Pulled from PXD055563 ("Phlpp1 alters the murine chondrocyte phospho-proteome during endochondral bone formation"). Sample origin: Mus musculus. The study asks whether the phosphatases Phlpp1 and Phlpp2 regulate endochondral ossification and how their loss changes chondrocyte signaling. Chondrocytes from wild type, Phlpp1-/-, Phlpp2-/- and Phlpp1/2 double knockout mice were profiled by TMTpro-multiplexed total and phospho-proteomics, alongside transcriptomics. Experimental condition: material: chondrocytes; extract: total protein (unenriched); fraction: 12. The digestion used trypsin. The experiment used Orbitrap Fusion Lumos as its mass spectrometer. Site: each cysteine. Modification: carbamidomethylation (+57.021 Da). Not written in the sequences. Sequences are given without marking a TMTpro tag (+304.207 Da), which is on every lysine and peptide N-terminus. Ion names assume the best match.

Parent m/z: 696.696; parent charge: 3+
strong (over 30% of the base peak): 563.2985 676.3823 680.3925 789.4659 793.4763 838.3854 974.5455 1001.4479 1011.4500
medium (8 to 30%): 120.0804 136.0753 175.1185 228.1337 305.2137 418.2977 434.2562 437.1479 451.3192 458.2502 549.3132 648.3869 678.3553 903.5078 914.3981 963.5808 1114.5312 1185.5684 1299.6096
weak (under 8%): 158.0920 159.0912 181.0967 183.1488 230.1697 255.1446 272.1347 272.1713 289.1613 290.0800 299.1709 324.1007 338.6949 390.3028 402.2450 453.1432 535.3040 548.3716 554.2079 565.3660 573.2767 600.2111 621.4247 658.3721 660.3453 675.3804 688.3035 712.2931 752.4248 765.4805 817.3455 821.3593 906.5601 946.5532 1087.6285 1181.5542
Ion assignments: y1 = 175.1185; y2 = 289.1613; y3 = 402.2450; y4 = 549.3132; y5 = 678.3553; y6 = 838.3854; y7 = 1001.4479; y8 = 1114.5312; y9 = 1185.5684; y10 = 1299.6096; b1 = 434.2562; b2 = 563.2985; b3 = 676.3823; b4 = 789.4659; b5 = 903.5078; b6 = 974.5455; b7 = 1087.6285; y1-NH3 = 158.0920; y2-NH3 = 272.1347; y5-H2O = 660.3453; y6-NH3 = 821.3593; b3-H2O = 658.3721; a2 = 535.3040; a3 = 648.3869; a6 = 946.5532; internal LN = 228.1337; internal CE = 290.0800; internal LNA = 299.1709; internal YC = 324.1007; internal CEF = 437.1479; internal YCE = 453.1432; internal YCEF = 600.2111; Imm-F = 120.0804; Imm-Y = 136.0753; whole tag = 305.2137
Interpretation: EELLNALYCEFINR - 99%
Theoretical neutral mass: 2087.0682 Da
Bonds covered: 13 of 13
Measured neutral mass: 2087.066 Da
Further peaks fit a co-eluting peptide: IFDLIGLPPEDDWPR, 3+, precursor 696.38. Ions: y2 = 272.1713; y3 = 458.2502; b2 = 565.3660; y4 = 573.2767; b3 = 680.3925; y5 = 688.3035; b4 = 793.4763; y6 = 817.3455; b5 = 906.5601; y7 = 914.3981; b6 = 963.5808; y8 = 1011.4500; y10 = 1181.5542